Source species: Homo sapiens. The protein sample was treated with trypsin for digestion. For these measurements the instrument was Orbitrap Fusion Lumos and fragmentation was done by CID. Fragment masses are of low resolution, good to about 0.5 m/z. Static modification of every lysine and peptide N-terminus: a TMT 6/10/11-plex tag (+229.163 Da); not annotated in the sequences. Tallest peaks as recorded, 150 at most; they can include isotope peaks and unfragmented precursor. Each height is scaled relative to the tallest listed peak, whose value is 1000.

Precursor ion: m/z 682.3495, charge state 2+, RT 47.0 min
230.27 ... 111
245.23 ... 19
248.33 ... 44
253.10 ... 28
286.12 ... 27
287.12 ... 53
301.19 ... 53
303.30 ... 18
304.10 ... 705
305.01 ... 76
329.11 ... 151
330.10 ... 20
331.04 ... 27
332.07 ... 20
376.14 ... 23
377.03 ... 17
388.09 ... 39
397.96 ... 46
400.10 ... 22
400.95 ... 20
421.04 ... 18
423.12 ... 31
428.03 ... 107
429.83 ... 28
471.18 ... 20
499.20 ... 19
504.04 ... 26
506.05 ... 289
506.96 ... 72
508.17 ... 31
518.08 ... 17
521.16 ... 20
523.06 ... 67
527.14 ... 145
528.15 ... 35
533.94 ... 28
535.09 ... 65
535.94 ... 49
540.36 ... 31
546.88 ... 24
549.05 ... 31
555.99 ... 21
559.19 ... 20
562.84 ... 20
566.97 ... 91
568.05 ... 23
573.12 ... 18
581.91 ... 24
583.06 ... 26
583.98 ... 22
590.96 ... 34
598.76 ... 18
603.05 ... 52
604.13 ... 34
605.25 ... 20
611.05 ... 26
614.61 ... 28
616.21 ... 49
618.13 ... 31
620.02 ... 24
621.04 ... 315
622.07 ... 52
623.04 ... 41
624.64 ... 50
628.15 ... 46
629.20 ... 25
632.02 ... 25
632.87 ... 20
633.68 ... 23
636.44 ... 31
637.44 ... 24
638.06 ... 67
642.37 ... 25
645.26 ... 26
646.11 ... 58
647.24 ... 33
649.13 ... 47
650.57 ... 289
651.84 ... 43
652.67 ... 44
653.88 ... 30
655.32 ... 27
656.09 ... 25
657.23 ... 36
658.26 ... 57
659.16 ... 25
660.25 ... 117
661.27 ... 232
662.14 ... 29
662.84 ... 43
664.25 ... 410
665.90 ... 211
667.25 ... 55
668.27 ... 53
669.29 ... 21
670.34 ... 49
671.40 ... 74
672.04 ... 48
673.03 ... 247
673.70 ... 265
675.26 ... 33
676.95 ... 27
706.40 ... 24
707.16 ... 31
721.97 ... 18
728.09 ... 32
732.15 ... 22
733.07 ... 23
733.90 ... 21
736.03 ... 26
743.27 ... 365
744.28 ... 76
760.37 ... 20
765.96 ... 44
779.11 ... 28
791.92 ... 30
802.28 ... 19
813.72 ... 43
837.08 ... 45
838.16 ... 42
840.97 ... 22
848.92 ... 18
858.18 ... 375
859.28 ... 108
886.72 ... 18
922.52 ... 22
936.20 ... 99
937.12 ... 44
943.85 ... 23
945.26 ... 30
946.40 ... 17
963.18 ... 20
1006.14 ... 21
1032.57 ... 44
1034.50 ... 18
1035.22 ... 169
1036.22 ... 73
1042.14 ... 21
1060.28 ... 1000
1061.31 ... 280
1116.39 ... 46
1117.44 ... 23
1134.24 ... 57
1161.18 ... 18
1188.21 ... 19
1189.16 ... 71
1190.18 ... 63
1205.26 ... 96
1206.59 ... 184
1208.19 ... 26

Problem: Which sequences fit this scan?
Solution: VVVTDDSDER (prob. 99%)

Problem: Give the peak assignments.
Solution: b8 at 1060.28, y2 at 304.10, b6 at 858.18, b5 at 743.27, y5 at 621.04, y4 at 506.05, b8 iso1 at 1061.31, prec-H2O 2+ at 673.03, y9 at 1035.22, b1 at 329.11, b3 at 527.14, b6 iso1 at 859.28, b2 at 428.03, y8 at 936.20, b5 iso1 at 744.28, y9 iso1 at 1036.22, y4 iso1 at 506.96, y5-H2O at 603.05, y5 iso1 at 622.07, b4 at 628.15, y7 at 837.08, y8 iso1 at 937.12, b3 iso1 at 528.15, b7 at 945.26, y6 at 736.03, b4 iso1 at 629.20, a2 at 400.10, b7 iso1 at 946.40

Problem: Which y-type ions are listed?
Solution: y2, y4, y5, y6, y7, y8 and y9.

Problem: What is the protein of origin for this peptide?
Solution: Myb-binding protein 1A (MYBBP1A, Q9BQG0), residues 705 to 714.

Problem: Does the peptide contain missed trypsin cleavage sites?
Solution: No missed cleavages.